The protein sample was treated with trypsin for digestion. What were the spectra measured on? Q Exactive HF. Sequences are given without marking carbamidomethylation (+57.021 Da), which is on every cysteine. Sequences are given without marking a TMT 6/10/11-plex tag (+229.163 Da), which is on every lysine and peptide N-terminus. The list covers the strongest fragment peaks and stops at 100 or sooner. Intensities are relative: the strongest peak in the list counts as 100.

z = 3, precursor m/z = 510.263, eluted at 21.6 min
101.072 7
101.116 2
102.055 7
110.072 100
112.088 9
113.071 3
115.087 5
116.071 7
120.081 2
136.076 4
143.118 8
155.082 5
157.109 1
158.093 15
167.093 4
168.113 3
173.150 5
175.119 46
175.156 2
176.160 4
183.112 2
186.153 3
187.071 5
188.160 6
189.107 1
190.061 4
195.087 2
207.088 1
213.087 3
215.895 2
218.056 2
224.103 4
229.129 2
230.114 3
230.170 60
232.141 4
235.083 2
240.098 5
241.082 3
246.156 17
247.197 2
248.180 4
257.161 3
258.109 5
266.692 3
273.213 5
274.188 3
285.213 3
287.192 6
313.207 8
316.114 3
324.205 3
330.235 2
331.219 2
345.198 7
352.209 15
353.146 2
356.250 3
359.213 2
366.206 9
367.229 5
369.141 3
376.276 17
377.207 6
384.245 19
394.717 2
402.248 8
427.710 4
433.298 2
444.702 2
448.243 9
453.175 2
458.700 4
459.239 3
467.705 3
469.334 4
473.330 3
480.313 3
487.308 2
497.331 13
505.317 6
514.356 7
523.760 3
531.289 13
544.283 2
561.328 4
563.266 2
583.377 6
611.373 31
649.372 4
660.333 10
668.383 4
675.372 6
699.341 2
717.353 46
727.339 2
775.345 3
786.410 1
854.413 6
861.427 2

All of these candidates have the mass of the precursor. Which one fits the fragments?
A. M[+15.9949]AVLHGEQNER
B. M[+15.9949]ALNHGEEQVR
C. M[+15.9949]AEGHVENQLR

Answer: B
Matched ions (b and y): 3 for A, 12 for B and 3 for C.

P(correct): 0.99
Peaks accounted for: 101.072 [imm Q] | 102.055 [imm E] | 110.072 [imm H] | 112.088 [imm R-17] | 157.109 [y1-18] | 158.093 [y1-17] | 175.119 [y1] | 230.170 [tag ion] | 257.161 [y2-17] | 274.188 [y2] | 316.114 [internal GEE] | 377.207 [b1] | 384.245 [b2-64] | 402.248 [y3] | 427.710 [y7^2+] | 448.243 [b2] | 453.175 [internal HGEE] | 497.331 [b3-64] | 531.289 [y4] | 561.328 [b3] | 611.373 [b4-64] | 660.333 [y5] | 675.372 [b4] | 699.341 [y6-18] | 717.353 [y6] | 854.413 [y7]